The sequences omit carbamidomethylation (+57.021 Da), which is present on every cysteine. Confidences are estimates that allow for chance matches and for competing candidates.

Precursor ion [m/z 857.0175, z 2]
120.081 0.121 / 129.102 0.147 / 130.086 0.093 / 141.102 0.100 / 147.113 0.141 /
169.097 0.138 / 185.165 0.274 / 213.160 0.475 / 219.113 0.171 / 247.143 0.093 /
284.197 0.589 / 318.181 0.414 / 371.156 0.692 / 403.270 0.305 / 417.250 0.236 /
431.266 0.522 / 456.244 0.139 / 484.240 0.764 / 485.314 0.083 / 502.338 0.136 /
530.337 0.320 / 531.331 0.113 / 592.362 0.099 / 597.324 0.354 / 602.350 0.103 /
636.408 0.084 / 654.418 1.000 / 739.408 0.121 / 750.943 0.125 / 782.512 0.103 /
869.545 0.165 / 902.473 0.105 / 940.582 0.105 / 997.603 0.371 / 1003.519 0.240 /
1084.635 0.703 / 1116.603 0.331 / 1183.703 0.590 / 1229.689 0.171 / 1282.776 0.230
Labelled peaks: y1 +K = 147.113 | y6 = 654.418 | y7 +K = 782.512 | y8 +S = 869.545 | y9 +A = 940.582 | y10 +G = 997.603 | y11 +S = 1084.635 | y12 +V = 1183.703 | y13 +V = 1282.776 | y15²⁺ +AF = 750.943 | b2 +LV = 213.160 | b3 +A = 284.197 | b4 +F = 431.266 | b5 +V = 530.337 | y1-H2O = 129.102 | y1-NH3 = 130.086 | y6-H2O = 636.408 | a2 = 185.165 | a4 = 403.270 | a5 = 502.338 | internal AF = 219.113 | internal FV = 247.143 | internal VAF = 318.181 | internal VAFV = 417.250 | imm F = 120.081
Top hit: LVAFVVSGASKPPSLLK
Probability correct: 0.99
Modified residues: none | Formula: C81H137N19O21 | Theoretical neutral mass: 1712.0236 Da | Precursor mass error: -1.9 ppm | Matched intensity: 68% | Cleavages seen: 11 of 16 | Protein match: Amino acid adenyltransferase (MXAN_4305, Q1D4E3) | Location: 444-460 | Protein's organism: Myxococcus xanthus | Precursor neutral mass: 1712.020 Da

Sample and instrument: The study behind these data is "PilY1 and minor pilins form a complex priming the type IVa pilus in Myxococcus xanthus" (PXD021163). Organism: Myxococcus xanthus DK 1622. Recorded for this sample: strain: DK1622 derivative. The proteins had been digested by trypsin. Acquisition instrument: Q Exactive.